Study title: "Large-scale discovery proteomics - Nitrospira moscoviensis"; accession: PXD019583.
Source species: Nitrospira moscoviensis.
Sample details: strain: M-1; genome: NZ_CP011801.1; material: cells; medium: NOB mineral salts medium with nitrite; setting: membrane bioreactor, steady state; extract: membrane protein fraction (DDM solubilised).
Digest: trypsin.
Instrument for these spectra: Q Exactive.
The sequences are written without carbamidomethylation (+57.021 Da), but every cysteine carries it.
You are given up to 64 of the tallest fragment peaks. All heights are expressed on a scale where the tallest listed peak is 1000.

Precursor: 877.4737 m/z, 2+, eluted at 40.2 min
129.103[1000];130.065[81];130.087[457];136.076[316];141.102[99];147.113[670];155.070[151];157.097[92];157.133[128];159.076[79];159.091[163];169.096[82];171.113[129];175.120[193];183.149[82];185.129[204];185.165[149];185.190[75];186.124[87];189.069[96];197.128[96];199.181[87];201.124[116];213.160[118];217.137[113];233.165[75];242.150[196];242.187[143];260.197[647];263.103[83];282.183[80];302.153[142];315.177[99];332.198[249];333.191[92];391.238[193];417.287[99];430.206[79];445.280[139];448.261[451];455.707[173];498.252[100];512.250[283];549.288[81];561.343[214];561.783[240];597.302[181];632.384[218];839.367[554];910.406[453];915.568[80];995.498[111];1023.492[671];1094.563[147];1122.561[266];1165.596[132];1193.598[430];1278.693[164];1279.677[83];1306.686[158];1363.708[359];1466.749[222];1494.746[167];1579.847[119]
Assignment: SARDFFDALVALGMLK
Match probability: 0.99
Modifications: none; Theoretical neutral mass: 1752.9233 Da; Intensity explained: 78%; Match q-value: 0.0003; From protein: Tetracenomycin polyketide synthesis 8-O-methyl transferase TcmO (tcmO, A0A0K2GC41); Residues whose order the peaks leave open: S1-A2, F5-D7
Annotated peaks:
- 129.10: y(1)-H2O
- 1023.49: b(9)
- 147.11: y(1)
- 260.20: y(2)
- 839.37: b(7)
- 130.09: y(1)-NH3
- 910.41: b(8)
- 448.26: y(4)
- 1193.60: b(11)
- 1363.71: b(13)
- 512.25: b(9)++
- 1122.56: b(10)
- 561.78: b(10)++
- 1466.75: a(14)
- 632.38: y(6)
- 561.34: y(5)
- 185.13: internal-AL
- 242.15: internal-ALG
- 391.24: y(3)
- 597.30: b(11)++
- 455.71: b(8)++
- 1494.75: b(14)
- 1278.69: a(12)
- 1306.69: b(12)
- 185.17: internal-LV-CO
- 1094.56: a(10)
- 242.19: y(2)-H2O
- 302.15: internal-LGM
- 1165.60: a(11)
- 171.11: internal-VA
- 157.13: internal-AL-CO
- 213.16: internal-LV
- 995.50: a(9)
- 315.18: b(3)
- 189.07: internal-GM
- 263.10: internal-DF
- 915.57: y(9)
- 430.21: b(4)
- 159.08: b(2)